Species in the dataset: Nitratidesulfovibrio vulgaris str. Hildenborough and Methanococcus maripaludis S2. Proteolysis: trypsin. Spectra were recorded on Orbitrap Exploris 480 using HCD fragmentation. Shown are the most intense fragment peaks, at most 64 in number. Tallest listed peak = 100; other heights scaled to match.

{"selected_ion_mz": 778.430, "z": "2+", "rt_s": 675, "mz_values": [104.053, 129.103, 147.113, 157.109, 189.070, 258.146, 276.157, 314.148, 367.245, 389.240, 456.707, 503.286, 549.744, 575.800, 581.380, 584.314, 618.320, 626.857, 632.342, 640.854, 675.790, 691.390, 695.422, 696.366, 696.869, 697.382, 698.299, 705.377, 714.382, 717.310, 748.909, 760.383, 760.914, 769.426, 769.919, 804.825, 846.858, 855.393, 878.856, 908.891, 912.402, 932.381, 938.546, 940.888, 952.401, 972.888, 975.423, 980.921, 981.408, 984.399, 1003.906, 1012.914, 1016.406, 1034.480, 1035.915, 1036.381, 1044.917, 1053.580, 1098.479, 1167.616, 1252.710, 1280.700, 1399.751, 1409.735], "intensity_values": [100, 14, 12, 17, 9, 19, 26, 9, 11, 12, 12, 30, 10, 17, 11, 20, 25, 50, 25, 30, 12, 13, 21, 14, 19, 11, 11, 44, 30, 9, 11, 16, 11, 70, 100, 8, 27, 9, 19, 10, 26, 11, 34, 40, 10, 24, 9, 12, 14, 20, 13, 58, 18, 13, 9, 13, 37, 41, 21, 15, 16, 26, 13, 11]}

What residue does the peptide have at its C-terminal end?
K, that is, lysine.

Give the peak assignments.
y1 +K = 147.113, y2 +E = 276.157, y3 +I = 389.240, y4 +N = 503.286, y12 = 1399.751, b3 +RPI = 367.245, b5 +TL = 581.380, b6 +N = 695.422, b8 +KD = 938.546, b9 +D = 1053.580, b10 +N = 1167.616, b10 2+ = 584.314, b11 +I = 1280.700, b11 2+ = 640.854, b12 +E = 1409.735, b12 2+ = 705.377, y1-H2O = 129.103, y2-H2O = 258.146, b10-NH3 2+ = 575.800, b11-NH3 2+ = 632.342, b12-H2O 2+ = 696.366, b12-NH3 2+ = 696.869, a11 = 1252.710, precursor-H2O 2+ = 769.426, precursor-NH3 2+ = 769.919

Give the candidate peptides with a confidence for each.
RPITLNKDDNIEK
Conf.: very high